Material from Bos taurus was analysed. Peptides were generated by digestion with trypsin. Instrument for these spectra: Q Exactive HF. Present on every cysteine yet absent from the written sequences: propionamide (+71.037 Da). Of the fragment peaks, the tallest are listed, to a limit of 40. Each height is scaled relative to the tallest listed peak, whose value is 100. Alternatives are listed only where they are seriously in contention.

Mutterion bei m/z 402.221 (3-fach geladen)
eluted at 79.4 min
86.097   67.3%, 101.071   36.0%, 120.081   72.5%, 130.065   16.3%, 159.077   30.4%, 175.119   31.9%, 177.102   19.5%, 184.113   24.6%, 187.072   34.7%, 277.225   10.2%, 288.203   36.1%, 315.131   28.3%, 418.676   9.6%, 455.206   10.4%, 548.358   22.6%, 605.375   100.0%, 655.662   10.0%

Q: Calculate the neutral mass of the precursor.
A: A neutral mass of 1203.641 Da follows from (m/z − 1.00728) × 3.

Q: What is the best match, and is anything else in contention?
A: DAQWVGFIIR, probability 99%

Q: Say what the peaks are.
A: imm L/I = 86.097, imm Q = 101.071, imm F = 120.081, a2 = 159.077, y1 = 175.119, b2 = 187.072, y2 = 288.203, b3 = 315.131, y4 = 548.358, y5 = 605.375

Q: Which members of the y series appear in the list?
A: y1, y2, y4 and y5.